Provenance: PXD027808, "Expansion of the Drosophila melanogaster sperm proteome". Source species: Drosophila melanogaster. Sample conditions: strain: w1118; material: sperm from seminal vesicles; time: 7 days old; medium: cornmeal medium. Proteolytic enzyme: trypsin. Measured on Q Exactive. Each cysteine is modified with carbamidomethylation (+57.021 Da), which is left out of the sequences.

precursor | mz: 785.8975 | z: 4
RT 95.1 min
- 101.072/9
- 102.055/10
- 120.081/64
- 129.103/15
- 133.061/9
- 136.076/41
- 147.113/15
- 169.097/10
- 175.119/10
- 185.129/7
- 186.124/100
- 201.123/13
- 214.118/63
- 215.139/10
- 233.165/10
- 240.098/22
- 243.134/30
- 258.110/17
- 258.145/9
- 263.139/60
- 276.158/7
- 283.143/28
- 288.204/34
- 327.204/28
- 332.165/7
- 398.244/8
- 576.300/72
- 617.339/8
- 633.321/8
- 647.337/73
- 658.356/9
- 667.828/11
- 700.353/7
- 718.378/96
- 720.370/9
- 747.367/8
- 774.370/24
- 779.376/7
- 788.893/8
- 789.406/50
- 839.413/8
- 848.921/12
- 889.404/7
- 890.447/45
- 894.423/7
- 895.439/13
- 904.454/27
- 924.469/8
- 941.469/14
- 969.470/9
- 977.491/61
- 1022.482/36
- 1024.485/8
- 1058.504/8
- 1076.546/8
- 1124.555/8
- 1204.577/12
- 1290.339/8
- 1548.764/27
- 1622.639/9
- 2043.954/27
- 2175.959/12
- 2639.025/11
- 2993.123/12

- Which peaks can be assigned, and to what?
  147.113 y1 +K, 276.158 y2 +E, 576.300 y6, 647.337 y7 +A, 718.378 y8 +A, 789.406 y9 +A, 890.447 y10 +T, 977.491 y11 +S, 1076.546 y12 +V, 214.118 b2 +NV, 327.204 b3 +L, 398.244 b4 +A, 658.356 b6 +M[+15.9949]I, 1204.577 b11, 774.370 b14++ +TIE, 904.454 b16++ +FI, 129.103 y1-H2O, 258.145 y2-H2O, 700.353 y8-H2O, 788.893 y16-NH3++, 1058.504 b10-NH3, 839.413 b15-NH3++, 895.439 b16-H2O++, 1024.485 b18-NH3++, 186.124 a2, 185.129 internal LA, 201.123 internal IS, 215.139 internal TI, 240.098 internal EQ-H2O, 243.134 internal IE, 258.110 internal EQ, 332.165 internal LAM[+15.9949], 101.072 imm Q, 102.055 imm E, 120.081 imm F

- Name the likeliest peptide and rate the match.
  NVLAM[+15.9949]ISSDKETIEFIEQVSTAAAGGSVEK (confidence 0.99)

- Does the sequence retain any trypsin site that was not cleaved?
  1; cleavage was missed after K10.

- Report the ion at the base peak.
  The annotation at m/z 186.124 is a2, which stands for the first 2 residues (NV), charge 1+, minus CO.